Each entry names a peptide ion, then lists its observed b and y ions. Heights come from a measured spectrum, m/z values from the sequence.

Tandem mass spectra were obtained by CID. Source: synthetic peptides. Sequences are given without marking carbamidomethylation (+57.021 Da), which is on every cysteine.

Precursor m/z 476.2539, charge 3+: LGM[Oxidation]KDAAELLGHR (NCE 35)
156.593 2 y(2)^2+
171.113 3 b(2)
175.119 11 y(1)
185.103 5 y(3)^2+
241.645 8 y(4)^2+
281.139 1 b(5)^2+
298.187 14 y(5)^2+
312.178 9 y(2)
318.148 1 b(3)
352.176 6 b(7)^2+
362.709 9 y(6)^2+
369.199 100 y(3)
398.227 12 y(7)^2+
416.697 12 b(8)^2+
433.746 19 y(8)^2+
446.243 11 b(4)
482.283 41 y(4)
491.259 6 y(9)^2+
529.781 12 b(10)^2+
555.307 13 y(10)^2+
558.292 5 b(11)^2+
561.270 8 b(5)
595.367 25 y(5)
626.821 15 b(12)^2+
628.824 10 y(11)^2+
632.307 8 b(6)
657.335 28 y(12)^2+
703.344 11 b(7)
724.410 7 y(6)
795.447 1 y(7)
832.387 24 b(8)
866.484 1 y(8)
945.471 19 b(9)
981.511 1 y(9)
1058.555 1 b(10)
1115.577 1 b(11)

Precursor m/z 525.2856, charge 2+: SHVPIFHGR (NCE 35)
175.119 2 y(1)
211.113 1 b(4)^2+
225.098 31 b(2)
232.140 1 y(2)
315.180 1 y(5)^2+
324.167 57 b(3)
341.190 1 b(6)^2+
363.706 1 y(6)^2+
369.199 3 y(3)
409.719 1 b(7)^2+
413.240 4 y(7)^2+
421.219 1 b(4)
438.230 1 b(8)^2+
481.770 2 y(8)^2+
516.268 46 y(4)
534.303 2 b(5)
629.352 1 y(5)
681.372 2 b(6)
726.405 100 y(6)
818.431 1 b(7)
825.473 18 y(7)
875.452 2 b(8)
962.532 1 y(8)

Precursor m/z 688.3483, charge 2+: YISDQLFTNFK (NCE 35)
277.155 17 b(2)
294.181 5 y(2)
328.674 1 y(5)^2+
364.187 3 b(3)
385.216 1 y(6)^2+
408.224 8 y(3)
449.245 1 y(7)^2+
479.214 5 b(4)
506.759 1 y(8)^2+
509.272 24 y(4)
550.275 4 y(9)^2+
607.272 10 b(5)
656.340 30 y(5)
720.356 10 b(6)
769.424 16 y(6)
867.425 10 b(7)
897.483 10 y(7)
968.472 4 b(8)
1012.510 9 y(8)
1082.515 8 b(9)
1099.542 100 y(9)
1212.626 2 y(10)
1229.584 3 b(10)

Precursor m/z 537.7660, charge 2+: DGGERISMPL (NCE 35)
173.056 1 b(2)
229.155 57 y(2)
230.077 7 b(3)
258.114 1 b(5)^2+
358.172 2 b(7)^2+
359.120 2 b(4)
360.195 9 y(3)
423.231 6 y(7)^2+
447.227 5 y(4)
451.742 4 y(8)^2+
472.219 46 b(9)^2+
480.253 12 y(9)^2+
515.221 16 b(5)
560.311 2 y(5)
628.305 13 b(6)
715.337 11 b(7)
716.412 6 y(6)
845.455 11 y(7)
846.377 100 b(8)
902.476 1 y(8)
943.430 8 b(9)
959.498 1 y(9)

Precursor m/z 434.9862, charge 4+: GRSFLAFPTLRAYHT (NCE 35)
129.066 1 y(2)^2+
210.598 1 y(3)^2+
214.130 1 b(2)
224.619 1 b(4)^2+
246.116 1 y(4)^2+
257.124 1 y(2)
281.161 16 b(5)^2+
301.162 1 b(3)
316.679 17 b(6)^2+
320.175 26 y(8)^3+
369.198 27 y(9)^3+
390.214 51 b(7)^2+
392.877 14 y(10)^3+
416.240 1 b(11)^3+
420.188 3 y(3)
439.919 1 b(12)^3+
448.230 4 b(4)
479.594 100 y(12)^3+
479.759 100 y(8)^2+
489.264 1 b(9)^2+
491.225 1 y(4)
494.273 1 b(13)^3+
508.605 1 y(13)^3+
539.960 1 b(14)^3+
553.293 60 y(9)^2+
560.639 1 y(14)^3+
561.314 9 b(5)
588.812 61 y(10)^2+
632.352 16 b(6)
645.354 1 y(11)^2+
647.326 1 y(5)
659.375 1 b(12)^2+
740.907 1 b(13)^2+
760.410 1 y(6)
779.420 3 b(7)
861.458 1 y(7)

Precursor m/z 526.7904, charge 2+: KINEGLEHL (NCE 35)
242.186 4 b(2)
243.140 1 b(4)^2+
256.147 1 y(4)^2+
269.161 21 y(2)
271.650 1 b(5)^2+
328.192 1 b(6)^2+
349.179 1 y(6)^2+
356.229 2 b(3)
392.714 1 b(7)^2+
398.203 7 y(3)
406.201 1 y(7)^2+
461.243 100 b(8)^2+
485.272 6 b(4)
511.287 2 y(4)
542.293 1 b(5)
568.309 21 y(5)
655.377 8 b(6)
697.352 8 y(6)
784.420 45 b(7)
811.394 51 y(7)
921.479 6 b(8)
924.479 32 y(8)

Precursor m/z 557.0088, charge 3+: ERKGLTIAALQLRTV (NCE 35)
188.121 1 y(3)^2+
219.134 8 y(2)
236.137 1 b(4)^2+
244.663 1 y(4)^2+
286.151 3 b(2)
292.679 1 b(5)^2+
308.692 3 y(5)^2+
343.203 2 b(6)^2+
365.235 9 y(6)^2+
375.235 31 y(3)
399.745 11 b(7)^2+
414.246 3 b(3)
435.264 16 b(8)^2+
436.272 4 y(8)^2+
470.782 32 b(9)^2+
471.267 32 b(4)
488.319 69 y(4)
492.814 2 y(9)^2+
527.324 35 b(10)^2+
543.338 1 y(10)^2+
584.352 8 b(5)
591.354 27 b(11)^2+
616.378 100 y(5)
628.390 1 y(12)^2+
647.896 17 b(12)^2+
685.399 6 b(6)
692.438 1 y(13)^2+
725.946 44 b(13)^2+
729.462 55 y(6)
770.488 1 y(14)^2+
776.470 20 b(14)^2+
798.483 11 b(7)
800.499 49 y(7)
869.520 9 b(8)
871.536 29 y(8)
940.557 8 b(9)
984.620 2 y(9)
1053.641 4 b(10)
1085.668 1 y(10)
1181.700 1 b(11)
1198.752 1 y(11)
1294.784 1 b(12)

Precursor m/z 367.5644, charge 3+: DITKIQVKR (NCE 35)
152.111 1 y(2)^2+
175.119 1 y(1)
229.118 5 b(2)
265.674 1 y(4)^2+
286.176 1 b(5)^2+
303.214 1 y(2)
322.216 2 y(5)^2+
350.205 1 b(6)^2+
386.264 5 y(6)^2+
399.740 1 b(7)^2+
402.282 1 y(3)
436.787 100 y(7)^2+
458.261 1 b(4)
463.787 1 b(8)^2+
493.329 1 y(8)^2+
530.341 2 y(4)
571.345 1 b(5)
643.425 4 y(5)
699.404 1 b(6)
771.520 1 y(6)
798.472 1 b(7)
872.568 1 y(7)

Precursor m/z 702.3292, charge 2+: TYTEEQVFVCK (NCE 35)
265.118 15 b(2)
307.143 35 y(2)
366.166 5 b(3)
390.707 1 y(6)^2+
406.212 34 y(3)
455.229 1 y(7)^2+
495.209 5 b(4)
519.750 1 y(8)^2+
553.280 92 y(4)
570.274 40 y(9)^2+
624.251 8 b(5)
651.805 3 y(10)^2+
652.349 28 y(5)
752.310 11 b(6)
780.407 27 y(6)
851.378 41 b(7)
909.450 35 y(7)
998.447 24 b(8)
1038.492 28 y(8)
1097.515 30 b(9)
1139.540 100 y(9)
1257.546 12 b(10)
1302.604 1 y(10)

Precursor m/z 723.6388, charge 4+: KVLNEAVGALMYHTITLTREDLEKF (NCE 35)
212.116 1 y(3)^2+
228.152 2 b(4)^2+
228.171 2 b(2)
292.674 1 b(5)^2+
294.181 5 y(2)
326.171 1 y(5)^2+
328.192 1 b(6)^2+
341.255 2 b(3)
346.514 1 y(8)^3+
384.208 1 y(9)^3+
406.237 1 b(8)^2+
423.224 1 y(3)
441.756 2 b(9)^2+
455.298 1 b(4)
455.586 1 y(11)^3+
476.255 1 b(13)^3+
489.268 2 y(12)^3+
498.298 1 b(10)^2+
519.267 1 y(8)^2+
534.954 7 y(13)^3+
536.308 8 y(4)
547.632 1 b(15)^3+
563.818 1 b(11)^2+
575.809 1 y(9)^2+
581.315 1 b(16)^3+
584.340 5 b(5)
626.333 3 y(10)^2+
632.989 9 y(15)^3+
645.350 1 b(12)^2+
651.335 2 y(5)
652.692 1 b(18)^3+
655.377 12 b(6)
682.875 8 y(11)^2+
694.363 4 y(17)^3+
704.726 3 b(19)^3+
713.370 9 y(18)^3+
713.879 9 b(13)^2+
733.398 10 y(12)^2+
747.740 3 b(20)^3+
754.446 6 b(7)
764.403 4 b(14)^2+
770.072 3 y(20)^3+
780.377 4 y(6)
801.928 34 y(13)^2+
811.467 9 b(8)
820.945 2 b(15)^2+
823.777 13 b(22)^3+
851.100 5 y(22)^3+
866.791 100 b(23)^3+
871.469 3 b(16)^2+
882.504 15 b(9)
883.460 46 y(14)^2+
888.795 13 y(23)^3+
909.490 26 b(24)^3+
921.818 26 y(24)^3+
928.011 2 b(17)^2+
936.479 1 y(7)
948.980 34 y(15)^2+
978.535 6 b(18)^2+
995.588 11 b(10)
1005.522 17 y(16)^2+
1037.526 2 y(8)
1041.040 7 y(17)^2+
1056.585 2 b(19)^2+
1069.551 48 y(18)^2+
1119.085 16 y(19)^2+
1121.107 3 b(20)^2+
1126.629 6 b(11)
1150.610 1 y(9)
1154.604 10 y(20)^2+
1178.620 1 b(21)^2+
1219.125 5 y(21)^2+
1235.162 3 b(22)^2+
1251.658 2 y(10)
1276.147 3 y(22)^2+
1289.692 4 b(12)
1299.683 4 b(23)^2+
1332.689 1 y(23)^2+
1363.731 1 b(24)^2+
1364.742 1 y(11)
1426.751 1 b(13)
1465.790 1 y(12)
1602.849 1 y(13)
1640.883 1 b(15)
1765.912 1 y(14)

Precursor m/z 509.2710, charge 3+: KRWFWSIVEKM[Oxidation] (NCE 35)
166.053 31 y(1)
212.099 2 y(3)^2+
261.633 13 y(4)^2+
285.203 3 b(2)
294.148 20 y(2)
318.175 14 y(5)^2+
361.691 5 y(6)^2+
402.719 46 b(5)^2+
423.191 42 y(3)
446.235 38 b(6)^2+
454.731 21 y(7)^2+
471.283 20 b(3)
502.777 62 b(7)^2+
522.259 100 y(4)
528.265 12 y(8)^2+
552.311 15 b(8)^2+
616.832 24 b(9)^2+
618.351 17 b(4)
621.305 2 y(9)^2+
635.343 44 y(5)
680.880 75 b(10)^2+
699.355 13 y(10)^2+
722.375 47 y(6)
804.430 16 b(5)
891.462 4 b(6)
908.455 5 y(7)
1004.547 5 b(7)
1103.615 2 b(8)
1232.657 4 b(9)